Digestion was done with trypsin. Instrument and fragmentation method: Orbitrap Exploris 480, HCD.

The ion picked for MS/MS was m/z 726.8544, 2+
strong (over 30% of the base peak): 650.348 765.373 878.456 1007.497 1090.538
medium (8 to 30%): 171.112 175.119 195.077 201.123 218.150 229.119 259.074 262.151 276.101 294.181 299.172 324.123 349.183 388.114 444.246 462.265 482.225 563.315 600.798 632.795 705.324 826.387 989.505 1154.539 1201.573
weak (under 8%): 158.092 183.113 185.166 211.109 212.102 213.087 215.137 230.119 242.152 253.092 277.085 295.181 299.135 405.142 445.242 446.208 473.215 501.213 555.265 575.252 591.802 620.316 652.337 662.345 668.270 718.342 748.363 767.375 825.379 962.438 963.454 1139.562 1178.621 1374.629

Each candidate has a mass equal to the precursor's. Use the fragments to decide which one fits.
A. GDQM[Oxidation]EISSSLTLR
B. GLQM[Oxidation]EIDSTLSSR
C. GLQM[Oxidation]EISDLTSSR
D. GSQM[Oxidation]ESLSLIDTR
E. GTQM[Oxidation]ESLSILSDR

Option B. Compare the matched b and y ions: 1 for A, 14 for B, 12 for C, 1 for D and 2 for E.

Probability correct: 99%
Annotated peaks:
y(1)-NH3: 158.09
b(2): 171.11
y(1): 175.12
internal LS-H2O: 183.11
internal LS: 201.12
internal ID: 229.12
internal LQ: 242.15
internal M[Oxidation]E-H2O: 259.07
y(2): 262.15
internal QM[Oxidation]: 276.10
internal M[Oxidation]E: 277.09
b(3): 299.17
y(3): 349.18
internal QM[Oxidation]E: 405.14
y(4)-NH3: 445.24
b(4): 446.21
y(4): 462.27
y(5): 563.32
b(5): 575.25
y(11)-H2O++: 632.80
y(6): 650.35
prec-NH3++: 718.34
y(7): 765.37
y(8): 878.46
y(9): 1007.50
y(10)-CH4SO: 1090.54
y(10): 1154.54